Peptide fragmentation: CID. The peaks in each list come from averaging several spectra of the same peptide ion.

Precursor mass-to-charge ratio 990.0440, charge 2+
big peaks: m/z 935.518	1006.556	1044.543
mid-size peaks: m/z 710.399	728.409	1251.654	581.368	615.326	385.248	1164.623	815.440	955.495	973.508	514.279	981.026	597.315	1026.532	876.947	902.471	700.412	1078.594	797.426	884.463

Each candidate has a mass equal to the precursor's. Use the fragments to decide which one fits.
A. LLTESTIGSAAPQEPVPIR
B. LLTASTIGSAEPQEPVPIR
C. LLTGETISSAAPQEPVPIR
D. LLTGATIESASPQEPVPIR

Candidate C.

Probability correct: 99%
Ion assignments:
  514.28 b5+
  581.37 y5+
  597.32 b6-H2O+
  615.33 b6+
  700.41 a7+
  728.41 b7+
  797.43 b8-H2O+
  815.44 b8+
  876.95 y17++
  884.46 b9-H2O+
  902.47 b9+
  935.52 y8+
  955.50 b10-H2O+
  973.51 b10+
  981.03 precursor-H2O++
  1006.56 y9+
  1026.53 b11-H2O+
  1044.54 b11+
  1164.62 y11+
  1251.65 y12+